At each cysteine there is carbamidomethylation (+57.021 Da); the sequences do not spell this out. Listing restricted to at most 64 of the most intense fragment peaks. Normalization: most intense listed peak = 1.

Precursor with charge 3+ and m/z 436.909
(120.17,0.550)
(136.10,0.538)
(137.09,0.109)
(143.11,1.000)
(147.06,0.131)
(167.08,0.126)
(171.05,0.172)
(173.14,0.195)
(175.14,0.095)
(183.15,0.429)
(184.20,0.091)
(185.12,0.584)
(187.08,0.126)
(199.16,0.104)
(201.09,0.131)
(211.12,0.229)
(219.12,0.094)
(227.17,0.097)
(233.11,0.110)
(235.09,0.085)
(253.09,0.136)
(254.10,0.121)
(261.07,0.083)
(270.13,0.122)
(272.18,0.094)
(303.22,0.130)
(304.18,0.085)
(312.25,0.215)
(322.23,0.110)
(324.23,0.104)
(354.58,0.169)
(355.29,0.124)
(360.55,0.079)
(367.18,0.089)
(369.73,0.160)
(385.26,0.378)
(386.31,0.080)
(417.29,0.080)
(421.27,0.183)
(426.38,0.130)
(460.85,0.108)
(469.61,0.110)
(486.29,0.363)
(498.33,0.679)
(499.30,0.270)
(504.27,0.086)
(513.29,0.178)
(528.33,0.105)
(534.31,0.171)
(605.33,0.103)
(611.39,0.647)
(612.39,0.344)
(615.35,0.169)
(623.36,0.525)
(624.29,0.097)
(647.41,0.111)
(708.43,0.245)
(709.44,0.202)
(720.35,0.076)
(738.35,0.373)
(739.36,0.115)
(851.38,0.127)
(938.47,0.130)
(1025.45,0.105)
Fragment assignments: y1 +R[+10.0083] (185.12) | y3 +SI (385.26) | y4 +T (486.29) | y5 +H (623.36) | y5(2+) (312.25) | y6 +D (738.35) | y6(2+) (369.73) | y7 +L (851.38) | y7(2+) (426.38) | y8 +S (938.47) | y8(2+) (469.61) | y9 +S (1025.45) | y9(2+) (513.29) | b2 +GL (171.05) | y1-18 (167.08) | y3-18 (367.18) | y5-18 (605.33) | y6-18 (720.35) | y6-18(2+) (360.55) | y7-18(2+) (417.29) | a2 (143.11) | y3 iso1 (386.31) | y5 iso1 (624.29) | y6 iso1 (739.36)
Possible identities:
* GLLSSLDHTSIR[+10.0083], probability 99%
Calculated mass: 1307.7073 Da
Intensity explained: 41%
Protein match: Cytochrome c1, heme protein, mitochondrial (CYC1, P08574)
Protein positions: 100-111
Organism: Homo sapiens
Neutral mass: 1307.705 Da
Order taken from the database: G1-L2, S10-I11

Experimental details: Biological source: Homo sapiens. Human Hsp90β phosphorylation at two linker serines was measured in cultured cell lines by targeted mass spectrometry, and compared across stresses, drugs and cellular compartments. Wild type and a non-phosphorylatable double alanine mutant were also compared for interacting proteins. Data were collected on Orbitrap Fusion. Low-resolution MS/MS; allow 0.5 m/z on fragment masses.